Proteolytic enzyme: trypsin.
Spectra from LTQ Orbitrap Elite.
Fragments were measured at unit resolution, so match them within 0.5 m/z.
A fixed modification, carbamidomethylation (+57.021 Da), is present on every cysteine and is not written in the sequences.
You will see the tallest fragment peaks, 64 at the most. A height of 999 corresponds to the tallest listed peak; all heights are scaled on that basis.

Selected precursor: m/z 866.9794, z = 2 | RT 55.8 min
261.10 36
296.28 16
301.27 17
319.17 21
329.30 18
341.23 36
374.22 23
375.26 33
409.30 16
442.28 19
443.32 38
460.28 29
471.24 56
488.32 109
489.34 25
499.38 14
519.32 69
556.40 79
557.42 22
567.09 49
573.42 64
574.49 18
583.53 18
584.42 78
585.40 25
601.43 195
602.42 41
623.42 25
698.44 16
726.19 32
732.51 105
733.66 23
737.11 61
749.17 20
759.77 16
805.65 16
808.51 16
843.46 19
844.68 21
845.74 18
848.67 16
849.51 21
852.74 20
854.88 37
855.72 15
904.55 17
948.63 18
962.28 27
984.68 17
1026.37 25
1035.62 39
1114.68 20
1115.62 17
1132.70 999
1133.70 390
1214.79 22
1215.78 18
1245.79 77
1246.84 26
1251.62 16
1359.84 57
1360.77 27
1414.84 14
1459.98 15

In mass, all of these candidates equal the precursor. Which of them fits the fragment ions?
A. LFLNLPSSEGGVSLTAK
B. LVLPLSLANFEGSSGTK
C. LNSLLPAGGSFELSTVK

A

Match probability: 99%
Peaks accounted for: {"y_12": 1132.70, "y_12 13C": 1133.70, "b_5": 601.43, "b_4": 488.32, "y_8": 732.51, "b_5-NH3": 584.42, "y_13": 1245.79, "y_5": 519.32, "a_5": 573.42, "y_15²⁺": 737.11, "y_14": 1359.84, "b_4-NH3": 471.24, "y_12²⁺": 567.09, "b_5 13C": 602.42, "y_11": 1035.62, "b_2": 261.10, "a_4": 460.28, "y_14 13C": 1360.77, "y_13 13C": 1246.84, "b_5-NH3 13C": 585.40, "b_4 13C": 489.34, "y_13²⁺": 623.42, "b_3": 374.22, "y_8 13C": 733.66, "b_12": 1214.79, "y_3": 319.17, "b_12 13C": 1215.78, "b_14": 1414.84}